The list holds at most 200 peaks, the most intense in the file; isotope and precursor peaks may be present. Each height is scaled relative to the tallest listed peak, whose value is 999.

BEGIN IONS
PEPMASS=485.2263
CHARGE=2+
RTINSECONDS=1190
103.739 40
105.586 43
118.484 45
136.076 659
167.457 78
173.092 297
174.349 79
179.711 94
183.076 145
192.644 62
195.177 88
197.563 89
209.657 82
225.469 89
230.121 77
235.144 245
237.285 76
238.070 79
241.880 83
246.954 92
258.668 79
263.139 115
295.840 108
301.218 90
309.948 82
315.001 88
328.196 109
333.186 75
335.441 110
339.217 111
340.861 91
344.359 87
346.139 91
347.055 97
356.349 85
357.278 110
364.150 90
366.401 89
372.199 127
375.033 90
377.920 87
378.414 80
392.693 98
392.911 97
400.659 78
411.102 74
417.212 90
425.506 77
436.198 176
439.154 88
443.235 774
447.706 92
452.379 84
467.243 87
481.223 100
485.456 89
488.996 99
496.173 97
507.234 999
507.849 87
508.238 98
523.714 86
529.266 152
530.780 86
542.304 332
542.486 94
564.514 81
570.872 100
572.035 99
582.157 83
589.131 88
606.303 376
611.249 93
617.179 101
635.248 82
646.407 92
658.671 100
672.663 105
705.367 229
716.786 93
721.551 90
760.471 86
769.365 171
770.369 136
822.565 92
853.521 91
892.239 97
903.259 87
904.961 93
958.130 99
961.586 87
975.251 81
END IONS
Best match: EAYVANM[Oxidation]R
Match confidence: almost certain, 99%
Chemical formula: C40H64N12O14S; Calculated mass: 968.4386 Da; Cleavages seen: 4 of 7; Neutral mass: 968.438 Da; Order not shown by the fragments: E1-A2, N6-R8
Fragment assignments: 136.076 immonium Y, 173.092 a2, 183.076 b2-18, 346.139 b3-18, 364.150 b3, 372.199 y3-64, 436.198 y3, 443.235 y4-64, 507.234 y4, 508.238 y4+i, 542.304 y5-64, 606.303 y5, 705.367 y6-64, 769.365 y6, 770.369 y6+i

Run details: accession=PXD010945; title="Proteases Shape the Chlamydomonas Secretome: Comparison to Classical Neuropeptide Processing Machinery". This sample is of Chlamydomonas reinhardtii origin. Conditions of this sample: material: soluble secretome of mating gametes; extract: SDS-PAGE gel slice, tryptic digest. The protease used was trypsin. Measurements were performed with Orbitrap Fusion as the instrument.